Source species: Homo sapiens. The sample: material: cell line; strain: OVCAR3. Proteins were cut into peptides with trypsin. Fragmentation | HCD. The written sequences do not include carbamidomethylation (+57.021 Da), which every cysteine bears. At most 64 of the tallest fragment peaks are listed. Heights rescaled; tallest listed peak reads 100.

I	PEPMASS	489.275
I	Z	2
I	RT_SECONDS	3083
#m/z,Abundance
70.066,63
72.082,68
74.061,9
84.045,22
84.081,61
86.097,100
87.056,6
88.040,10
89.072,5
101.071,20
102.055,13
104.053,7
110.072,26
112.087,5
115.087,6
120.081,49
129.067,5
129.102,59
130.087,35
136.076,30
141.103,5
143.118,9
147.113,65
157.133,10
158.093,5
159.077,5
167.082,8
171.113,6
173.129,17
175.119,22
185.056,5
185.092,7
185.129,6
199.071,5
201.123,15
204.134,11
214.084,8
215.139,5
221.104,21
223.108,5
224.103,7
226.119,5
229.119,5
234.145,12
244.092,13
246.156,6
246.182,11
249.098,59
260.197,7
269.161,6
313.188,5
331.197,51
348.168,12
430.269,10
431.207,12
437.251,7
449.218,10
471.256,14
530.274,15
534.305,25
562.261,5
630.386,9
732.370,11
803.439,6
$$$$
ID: [Gln->pyro-Glu]-QHVTVVPSK, 99%
Chemical formula: C44H72N12O13
Cleavages seen: 7 of 8
Protein: ATP-dependent DNA helicase DDX31 (DDX31, Q9H8H2)
Protein positions: 483-491
Taxon: Homo sapiens
Order not fixed by the main ion series: Q1-H2
Marked peaks: 70.066 is imm. P, 72.082 is imm. V, 74.061 is imm. T, 84.045 is a1, 84.081 is imm. K-NH3, 101.071 is imm. Q, 110.072 is imm. H, 129.102 is y1-H2O, 130.087 is y1-NH3, 147.113 is y1, 167.082 is internal PS-H2O, 173.129 is internal VT-CO, 185.092 is internal PS, 201.123 is internal VT, 221.104 is a2, 234.145 is y2, 249.098 is b2, 313.188 is y3-H2O, 331.197 is y3, 348.168 is b3, 430.269 is y4, 431.207 is b4-H2O, 437.251 is internal HVTV, 449.218 is b4, 530.274 is b5-H2O, 630.386 is y6